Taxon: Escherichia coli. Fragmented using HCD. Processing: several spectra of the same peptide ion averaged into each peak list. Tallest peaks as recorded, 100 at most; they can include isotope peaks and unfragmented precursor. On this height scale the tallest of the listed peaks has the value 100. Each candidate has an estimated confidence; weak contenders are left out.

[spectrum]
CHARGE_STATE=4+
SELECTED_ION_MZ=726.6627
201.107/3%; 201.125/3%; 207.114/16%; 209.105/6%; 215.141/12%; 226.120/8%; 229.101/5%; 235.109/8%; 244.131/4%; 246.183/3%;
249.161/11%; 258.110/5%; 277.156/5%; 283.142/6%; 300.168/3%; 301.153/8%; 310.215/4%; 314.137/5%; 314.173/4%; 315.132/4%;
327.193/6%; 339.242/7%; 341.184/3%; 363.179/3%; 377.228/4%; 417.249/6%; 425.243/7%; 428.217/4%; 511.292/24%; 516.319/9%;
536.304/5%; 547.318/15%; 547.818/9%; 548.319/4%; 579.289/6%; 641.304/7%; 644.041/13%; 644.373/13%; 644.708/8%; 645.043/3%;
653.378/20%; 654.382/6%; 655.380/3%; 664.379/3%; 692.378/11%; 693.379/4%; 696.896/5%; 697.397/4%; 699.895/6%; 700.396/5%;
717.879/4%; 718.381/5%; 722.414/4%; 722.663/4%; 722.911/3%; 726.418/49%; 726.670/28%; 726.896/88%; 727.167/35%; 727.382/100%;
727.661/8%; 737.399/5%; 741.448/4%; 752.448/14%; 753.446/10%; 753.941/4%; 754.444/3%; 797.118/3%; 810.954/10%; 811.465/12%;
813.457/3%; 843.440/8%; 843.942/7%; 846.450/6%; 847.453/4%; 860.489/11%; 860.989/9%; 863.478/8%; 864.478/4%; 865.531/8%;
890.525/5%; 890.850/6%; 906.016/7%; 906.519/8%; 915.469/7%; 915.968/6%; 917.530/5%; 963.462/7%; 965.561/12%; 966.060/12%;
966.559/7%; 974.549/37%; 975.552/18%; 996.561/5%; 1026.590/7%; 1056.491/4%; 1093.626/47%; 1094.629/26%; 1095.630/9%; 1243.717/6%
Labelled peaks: 417.249 y3 +LER, 516.319 y4 +V, 653.378 y5 +H, 327.193 y5^2+, 752.448 y6 +V, 865.531 y7 +I, 1093.626 y9 +PM, 547.318 y9^2+, 696.896 y12^2+ +NGK, 810.954 y14^2+ +DI, 860.489 y15^2+ +V, 965.561 y17^2+ +PL, 644.041 y17^3+, 890.525 y24^3+, 235.109 b2 +YA, 579.289 b5 +STR, 692.378 b6 +L, 846.450 b8 +PG, 974.549 b9 +K, 536.304 b10^2+ +P, 699.895 b13^2+ +LVD, 813.457 b15^2+ +IN, 906.016 b17^2+ +GK, 207.114 a2, 664.379 a6, 722.414 parent-NH3^4+, 726.670 parent^4+, 201.107 int PM-CO, 229.101 int PM, 300.168 int NGK, 310.215 int PLV, 339.242 int KPL, 425.243 int PLVD, 547.818 y9^2+ isotope, 548.319 y9^2+ 2nd isotope, 644.373 y17^3+ isotope, 644.708 y17^3+ 2nd isotope, 645.043 y17^3+ 3rd isotope, 654.382 y5 isotope, 655.380 y5 2nd isotope, 693.379 b6 isotope, 697.397 y12^2+ isotope, 700.396 b13^2+ isotope, 722.663 parent-NH3^4+ isotope, 722.911 parent-NH3^4+ 2nd isotope, 753.446 y6 isotope, 754.444 y6 2nd isotope, 811.465 y14^2+ isotope, 847.453 b8 isotope, 860.989 y15^2+ isotope, 890.850 y24^3+ isotope, 906.519 b17^2+ isotope, 966.060 y17^2+ isotope, 966.559 y17^2+ 2nd isotope, 975.552 b9 isotope, 1094.629 y9 isotope, 1095.630 y9 2nd isotope
Best candidate: YASTRLPGKPLVDINGKPMIVHVLER, high
Modified residues: none
Theoretical neutral mass: 2902.6215 Da
Intensity explained: 52%
Bond coverage: 17 of 25
Taxon: Escherichia coli
Residues whose order the peaks leave open: Y1-A2, S3-R5, P7-G8, G16-K17, P18-M19, L24-R26